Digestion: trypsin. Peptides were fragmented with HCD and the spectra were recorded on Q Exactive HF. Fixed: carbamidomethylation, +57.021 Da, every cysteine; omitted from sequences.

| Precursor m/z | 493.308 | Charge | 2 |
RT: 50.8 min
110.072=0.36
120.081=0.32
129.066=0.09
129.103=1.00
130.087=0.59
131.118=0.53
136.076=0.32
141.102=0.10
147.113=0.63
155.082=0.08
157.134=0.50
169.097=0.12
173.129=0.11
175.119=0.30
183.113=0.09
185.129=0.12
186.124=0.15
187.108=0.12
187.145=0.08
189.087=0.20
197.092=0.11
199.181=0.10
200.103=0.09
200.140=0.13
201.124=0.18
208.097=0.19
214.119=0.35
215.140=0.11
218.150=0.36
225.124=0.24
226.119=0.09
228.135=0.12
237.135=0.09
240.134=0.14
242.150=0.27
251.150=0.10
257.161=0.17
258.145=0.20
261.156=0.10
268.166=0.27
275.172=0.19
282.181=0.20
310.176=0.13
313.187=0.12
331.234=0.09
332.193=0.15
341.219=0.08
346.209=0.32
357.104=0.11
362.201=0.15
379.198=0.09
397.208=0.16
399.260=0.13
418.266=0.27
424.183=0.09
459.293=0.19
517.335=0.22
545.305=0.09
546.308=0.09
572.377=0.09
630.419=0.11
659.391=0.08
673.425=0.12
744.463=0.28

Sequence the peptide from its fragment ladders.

The precursor is at m/z 493.308, its charge is 2+, and its neutral mass is 984.601 Da.

Starting from water plus a proton (19.018), the y series reads from the C-terminus:
y1 147.113: +128.095 = K
y2 275.172: +128.059 = Q
y3 346.209: +71.037 = A
y4 459.293: +113.084 = L/I
y5 572.377: +113.084 = L/I
y6 673.425: +101.048 = T
y7 744.463: +71.038 = A
Between the last y ion and the whole peptide (MH+): 241.15 = tentatively L/I + Q, order unknown

The b-ion series, read from the N-terminus, with a start of 1.007 (one proton):
b2 242.150: +241.143 = tentatively L/I + Q, order unknown
b3 313.187: +71.037 = A

Putting the steps together: {241.143}ATLLAQK. This is not a full sequence. L = Leu or Ile.

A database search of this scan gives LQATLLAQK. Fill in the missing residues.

LQ weighs 241.143, for the gap of 241.143.
The peptide's calculated mass is 984.597 Da.

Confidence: 99%
Peak annotations:
129.103 → y1-18
130.087 → y1-17
147.113 → y1
225.124 → b2-17
242.150 → b2
257.161 → y2-18
258.145 → y2-17
275.172 → y2
313.187 → b3
346.209 → y3
397.208 → b4-17
399.260 → int. ATLL
459.293 → y4
572.377 → y5
673.425 → y6
744.463 → y7